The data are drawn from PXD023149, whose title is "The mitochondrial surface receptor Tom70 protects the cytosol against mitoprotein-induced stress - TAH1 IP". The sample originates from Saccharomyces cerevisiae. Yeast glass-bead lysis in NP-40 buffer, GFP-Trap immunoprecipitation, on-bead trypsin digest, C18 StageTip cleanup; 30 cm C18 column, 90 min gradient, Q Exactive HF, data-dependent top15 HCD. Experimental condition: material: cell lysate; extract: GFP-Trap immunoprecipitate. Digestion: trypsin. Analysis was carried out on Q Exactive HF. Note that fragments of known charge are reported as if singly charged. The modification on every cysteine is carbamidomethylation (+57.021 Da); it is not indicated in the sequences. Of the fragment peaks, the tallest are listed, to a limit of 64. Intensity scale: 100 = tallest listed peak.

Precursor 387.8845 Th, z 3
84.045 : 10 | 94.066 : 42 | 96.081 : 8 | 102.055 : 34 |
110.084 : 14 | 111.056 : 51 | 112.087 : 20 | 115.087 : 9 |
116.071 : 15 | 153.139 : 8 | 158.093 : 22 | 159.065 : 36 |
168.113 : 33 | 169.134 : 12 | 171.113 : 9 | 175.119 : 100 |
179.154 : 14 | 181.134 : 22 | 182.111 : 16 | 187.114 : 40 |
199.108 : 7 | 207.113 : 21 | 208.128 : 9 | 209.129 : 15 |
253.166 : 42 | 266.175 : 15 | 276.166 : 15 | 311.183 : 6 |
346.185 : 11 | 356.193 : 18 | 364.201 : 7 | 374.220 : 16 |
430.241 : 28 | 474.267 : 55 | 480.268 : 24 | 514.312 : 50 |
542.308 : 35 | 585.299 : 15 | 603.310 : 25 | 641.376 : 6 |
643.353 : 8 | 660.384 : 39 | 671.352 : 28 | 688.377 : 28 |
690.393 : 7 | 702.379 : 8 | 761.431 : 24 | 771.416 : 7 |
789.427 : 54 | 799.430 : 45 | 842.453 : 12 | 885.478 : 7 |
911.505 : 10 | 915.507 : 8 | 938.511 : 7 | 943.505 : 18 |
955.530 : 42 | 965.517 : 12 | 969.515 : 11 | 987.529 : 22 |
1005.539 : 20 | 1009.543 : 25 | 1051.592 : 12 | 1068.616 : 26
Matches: {"KIMTVEERR": "35%", "KLMTVEERR": "35%", "something unlisted": "30%"}
Neutral mass: 1160.632 Da
Interpreted peaks for the first candidate: imm(E-H2O) (84.045), imm(E) (102.055), imm(R-NH3) (112.087), y1-NH3 (158.093), y1 (175.119), b3(2+) (187.114), b4 (474.267), y5-NH3 (671.352), y5 (688.377), b6 (702.379), y6-H2O (771.416), y6 (789.427), b8-H2O (969.515), b8 (987.529)